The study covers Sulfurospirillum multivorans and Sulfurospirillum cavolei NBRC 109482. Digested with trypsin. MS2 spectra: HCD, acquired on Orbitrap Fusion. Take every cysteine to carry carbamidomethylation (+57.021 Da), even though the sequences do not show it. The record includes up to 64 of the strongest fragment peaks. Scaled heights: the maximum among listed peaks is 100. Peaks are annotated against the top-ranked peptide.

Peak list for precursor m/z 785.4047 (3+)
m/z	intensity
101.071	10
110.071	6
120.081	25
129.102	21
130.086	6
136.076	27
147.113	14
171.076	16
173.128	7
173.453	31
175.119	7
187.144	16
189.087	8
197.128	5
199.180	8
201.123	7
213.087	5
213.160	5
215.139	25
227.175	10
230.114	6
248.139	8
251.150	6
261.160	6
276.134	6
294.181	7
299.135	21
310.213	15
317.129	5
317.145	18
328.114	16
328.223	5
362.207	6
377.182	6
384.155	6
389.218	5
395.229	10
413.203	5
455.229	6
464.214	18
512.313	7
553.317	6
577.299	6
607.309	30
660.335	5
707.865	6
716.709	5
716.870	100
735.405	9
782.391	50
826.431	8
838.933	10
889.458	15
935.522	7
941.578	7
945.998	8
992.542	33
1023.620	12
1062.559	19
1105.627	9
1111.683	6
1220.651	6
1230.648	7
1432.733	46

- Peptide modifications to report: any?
  No modifications to list.

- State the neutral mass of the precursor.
  M = (m/z − 1.00728) × 3 = 2353.192 Da.

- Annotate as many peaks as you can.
  716.870 y(13)^2+; 782.391 y(14)^2+; 1432.733 y(13); 992.542 y(9); 607.309 y(5); 215.139 int. LT; 120.081 imm(F); 129.102 y(1)-18; 299.135 b(3)-18; 317.145 b(3); 464.214 b(4); 187.144 int. LT-28; 328.114 int. PDD; 171.076 b(2)-18; 889.458 y(16)^2+; 310.213 int. LTL-18; 147.113 y(1); 101.071 imm(Q); 395.229 y(3); 838.933 y(15)^2+; 735.405 y(6); 1105.627 y(10); 945.998 y(17)^2+; 189.087 b(2); 248.139 int. QF-28; 935.522 y(8); 294.181 y(2); 173.128 int. SL-28; 201.123 int. SL; 230.114 int. TQ; 276.134 int. QF; 553.317 y(10)^2+; 261.160 int. FL; 130.086 y(1)-17; 377.182 int. TQF; 362.207 int. FLT; 577.299 b(5); 707.865 y(13)-18^2+; 1220.651 y(11); 328.223 int. LTL; 660.335 b(6)-18; 213.087 int. PD; 197.128 int. LT-18; 389.218 int. QFL

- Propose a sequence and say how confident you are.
  STQFLTLMPDDIGSLKPDTFK, 0.99

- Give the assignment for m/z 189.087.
  You are looking at b(2) at m/z 189.087, which corresponds to the first 2 residues (ST), charge 1+.